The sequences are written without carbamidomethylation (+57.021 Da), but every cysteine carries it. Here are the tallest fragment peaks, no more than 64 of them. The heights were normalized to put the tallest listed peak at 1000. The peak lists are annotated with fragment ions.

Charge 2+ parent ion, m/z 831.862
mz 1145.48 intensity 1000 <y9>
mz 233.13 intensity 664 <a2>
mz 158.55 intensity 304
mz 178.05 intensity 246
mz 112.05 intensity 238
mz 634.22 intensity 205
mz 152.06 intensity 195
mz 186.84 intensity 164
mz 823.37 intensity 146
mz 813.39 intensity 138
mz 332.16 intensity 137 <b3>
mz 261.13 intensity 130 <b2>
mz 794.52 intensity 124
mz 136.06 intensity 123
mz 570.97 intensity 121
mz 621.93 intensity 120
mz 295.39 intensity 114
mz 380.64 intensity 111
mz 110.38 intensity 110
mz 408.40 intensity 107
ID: M[Oxidation]LAADPEVEEEEER
Match confidence: 60%
Observed mass: 1661.709 Da

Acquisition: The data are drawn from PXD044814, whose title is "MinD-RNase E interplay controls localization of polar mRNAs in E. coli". Species of origin: Escherichia coli. The sample: strain: chi1488 (minicell-producing); material: minicells (cell poles); extract: anti-GFP pull-down of MS2-GFP-bound RNA, on-bead tryptic digest. Proteins were digested with trypsin. Recorded on Q Exactive Plus. Fragment m/z values are singly charged equivalents where a charge could be assigned, and as recorded otherwise.